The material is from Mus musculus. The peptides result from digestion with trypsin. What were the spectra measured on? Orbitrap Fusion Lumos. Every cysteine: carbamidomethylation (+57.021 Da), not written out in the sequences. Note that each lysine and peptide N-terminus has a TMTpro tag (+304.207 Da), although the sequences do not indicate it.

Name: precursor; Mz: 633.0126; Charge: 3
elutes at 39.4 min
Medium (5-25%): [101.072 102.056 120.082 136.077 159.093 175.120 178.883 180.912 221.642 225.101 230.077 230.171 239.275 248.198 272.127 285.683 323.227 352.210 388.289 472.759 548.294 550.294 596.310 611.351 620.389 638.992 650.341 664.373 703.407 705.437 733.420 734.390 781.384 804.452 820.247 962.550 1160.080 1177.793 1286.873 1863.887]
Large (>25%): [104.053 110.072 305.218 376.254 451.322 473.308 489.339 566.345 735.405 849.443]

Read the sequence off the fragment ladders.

The precursor sits at m/z 633.0126 with charge 3+, so the neutral mass is 1896.016 Da.

y ions read from the C-terminal end; the starting point is water plus a proton (19.018):
y1 451.322: +432.304 = K(+304.21)
y2 566.345: +115.023 = D
y3 703.407: +137.062 = H
y4 804.452: +101.045 = T
Step from the last y ion to MH+: 1092.57 = a stretch that the mass alone does not identify

b series, N-terminal end first, starting from the mass of a proton (1.007):
b1 376.254: +375.247 = A with the terminal +304.21
b2 489.339: +113.085 = L/I
b4 735.405: +246.066 = tentatively D + M, order unknown
b5 849.443: +114.038 = N

The complement of y 804.452 lies 244.14 from b 849.443: tentatively F + P, or L/I + M, order unknown

Partial sequence: AL<gap 246.066>N<gap 244.14>THDK. Read L as L or I.

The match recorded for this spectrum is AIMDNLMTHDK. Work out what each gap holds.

246.066 = MD (calculated 246.067)
244.14 = LM (calculated 244.125)
The peptide's calculated mass is 1896.009 Da.

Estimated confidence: confident, 99%
Fragment ions: {"Imm-M": 104.053, "Imm-H": 110.072, "int(DN)": 230.077, "whole tag": 305.218, "y3++": 352.210, "b1": 376.254, "y1": 451.322, "b2": 489.339, "y2": 566.345, "y3": 703.407, "b4": 735.405, "y4": 804.452, "b5": 849.443}